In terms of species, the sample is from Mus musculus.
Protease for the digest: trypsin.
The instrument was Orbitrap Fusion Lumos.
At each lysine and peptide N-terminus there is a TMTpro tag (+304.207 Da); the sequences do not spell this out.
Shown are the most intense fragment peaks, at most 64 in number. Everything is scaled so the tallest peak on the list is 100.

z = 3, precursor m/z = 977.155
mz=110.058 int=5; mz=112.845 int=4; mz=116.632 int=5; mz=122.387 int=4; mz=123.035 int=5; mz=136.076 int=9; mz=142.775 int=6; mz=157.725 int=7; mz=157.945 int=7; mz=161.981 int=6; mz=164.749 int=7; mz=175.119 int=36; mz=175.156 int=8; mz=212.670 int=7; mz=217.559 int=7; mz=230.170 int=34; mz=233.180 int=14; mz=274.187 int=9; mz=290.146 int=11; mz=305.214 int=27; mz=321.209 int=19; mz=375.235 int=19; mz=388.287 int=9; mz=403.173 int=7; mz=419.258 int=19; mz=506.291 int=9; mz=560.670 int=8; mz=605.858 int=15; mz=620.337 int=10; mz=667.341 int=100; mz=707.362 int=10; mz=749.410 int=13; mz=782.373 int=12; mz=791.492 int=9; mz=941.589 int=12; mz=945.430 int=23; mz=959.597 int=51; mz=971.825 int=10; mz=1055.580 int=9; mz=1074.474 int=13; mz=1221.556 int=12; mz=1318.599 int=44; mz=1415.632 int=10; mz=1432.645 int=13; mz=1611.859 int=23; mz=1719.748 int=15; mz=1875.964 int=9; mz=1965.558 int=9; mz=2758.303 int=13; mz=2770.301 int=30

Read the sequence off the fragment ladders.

The precursor at m/z 977.155 with charge 3+ has a neutral mass of 2928.443 Da.

The y ions, taken from the C-terminus, build up from water plus a proton (19.018):
y1 175.119: +156.101 = R
y2 274.187: +99.068 = V
y3 375.235: +101.048 = T
y5 667.341: +292.106 = possibly E + Y (order not shown)
y6 782.373: +115.032 = D
y7 945.430: +163.057 = Y
y8 1074.474: +129.044 = E
y9 1221.556: +147.082 = F
y10 1318.599: +97.043 = P
y11 1432.645: +114.046 = N
y? 1719.748: +287.103 = an open gap
Remaining mass between the last y ion and MH+: 1209.70 = an open gap

b ions read from the N-terminal end; the starting point is a proton (1.007):
b1 419.258: +418.251 = N with the terminal +304.21
b2 506.291: +87.033 = S
b? 620.337: +114.046 = tentatively N, or G + G
b? 707.362: +87.025 = S
b? 1611.859: +904.497 = an open gap

Joining the ladders at b 707.362 and y 1719.748: 503.35 = possibly A + K(+304.21) (order not shown)

Result: NS<gap 114.046>S<gap 503.35><gap 287.103>NPFEYD<gap 292.106>TVR, incomplete where a mass is shown.

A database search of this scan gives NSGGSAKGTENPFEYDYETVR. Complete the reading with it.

114.046 Da is GG, whose residues add up to 114.043.
503.35 Da is AK[+304.2071], whose residues add up to 503.339.
287.103 Da is GTE, whose residues add up to 287.112.
292.106 Da is YE, whose residues add up to 292.106.
Total: 2928.439 Da calculated, 2928.443 Da from the precursor.

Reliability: confident, 99%
Peak assignments:
136.076,imm Y
175.119,y1
274.187,y2
305.214,whole tag
375.235,y3
419.258,b1
506.291,b2
605.858,b7^2
620.337,b4
667.341,y5
707.362,b5
749.410,b10^2
782.373,y6
945.430,y7
1074.474,y8
1221.556,y9
1318.599,y10
1432.645,y11
1611.859,b11
1719.748,y14